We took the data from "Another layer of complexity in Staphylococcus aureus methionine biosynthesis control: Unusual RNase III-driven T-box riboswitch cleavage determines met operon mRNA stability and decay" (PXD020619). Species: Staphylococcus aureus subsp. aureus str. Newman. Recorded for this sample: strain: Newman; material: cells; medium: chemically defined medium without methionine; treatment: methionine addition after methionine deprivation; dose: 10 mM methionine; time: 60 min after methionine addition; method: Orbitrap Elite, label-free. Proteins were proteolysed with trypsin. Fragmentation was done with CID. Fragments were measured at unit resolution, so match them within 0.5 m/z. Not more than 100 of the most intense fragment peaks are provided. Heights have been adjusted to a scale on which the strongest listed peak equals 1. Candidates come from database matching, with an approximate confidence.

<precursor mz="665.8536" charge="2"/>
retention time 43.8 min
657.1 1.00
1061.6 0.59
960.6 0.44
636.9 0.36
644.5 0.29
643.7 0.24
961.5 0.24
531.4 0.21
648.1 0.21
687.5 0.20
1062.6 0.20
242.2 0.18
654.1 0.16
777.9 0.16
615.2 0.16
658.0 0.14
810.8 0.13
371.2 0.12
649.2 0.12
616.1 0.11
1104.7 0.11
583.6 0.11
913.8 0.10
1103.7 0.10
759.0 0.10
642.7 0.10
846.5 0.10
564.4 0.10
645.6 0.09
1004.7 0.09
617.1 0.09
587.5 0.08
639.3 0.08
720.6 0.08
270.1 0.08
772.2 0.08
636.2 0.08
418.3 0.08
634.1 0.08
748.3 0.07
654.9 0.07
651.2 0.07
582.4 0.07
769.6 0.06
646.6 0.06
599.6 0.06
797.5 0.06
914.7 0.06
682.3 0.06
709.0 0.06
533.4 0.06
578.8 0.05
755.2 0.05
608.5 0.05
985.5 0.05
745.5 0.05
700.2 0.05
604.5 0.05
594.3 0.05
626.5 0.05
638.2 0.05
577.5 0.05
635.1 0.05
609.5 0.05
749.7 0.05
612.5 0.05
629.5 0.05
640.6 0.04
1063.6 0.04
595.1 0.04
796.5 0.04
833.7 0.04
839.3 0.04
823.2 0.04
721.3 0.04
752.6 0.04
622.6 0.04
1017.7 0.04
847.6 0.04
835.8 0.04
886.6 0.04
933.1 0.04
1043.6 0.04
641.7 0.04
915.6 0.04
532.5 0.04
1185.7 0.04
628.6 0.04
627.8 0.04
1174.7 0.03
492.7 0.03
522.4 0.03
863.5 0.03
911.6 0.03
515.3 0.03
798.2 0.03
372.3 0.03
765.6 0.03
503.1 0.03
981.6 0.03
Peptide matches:
1) [+57.0215]-VITPDVKENMK [likely]
Identified fragments: 242.2 = a2; 270.1 = b2; 371.2 = b3; 372.3 = b3 M+1; 531.4 = y9 2+; 583.6 = b5; 657.1 = precursor-H2O 2+; 810.8 = b7; 846.5 = y7-NH3; 847.6 = y7-NH3 M+1; 863.5 = y7; 960.6 = y8; 961.5 = y8 M+1; 1043.6 = y9-H2O; 1061.6 = y9; 1062.6 = y9 M+1; 1174.7 = y10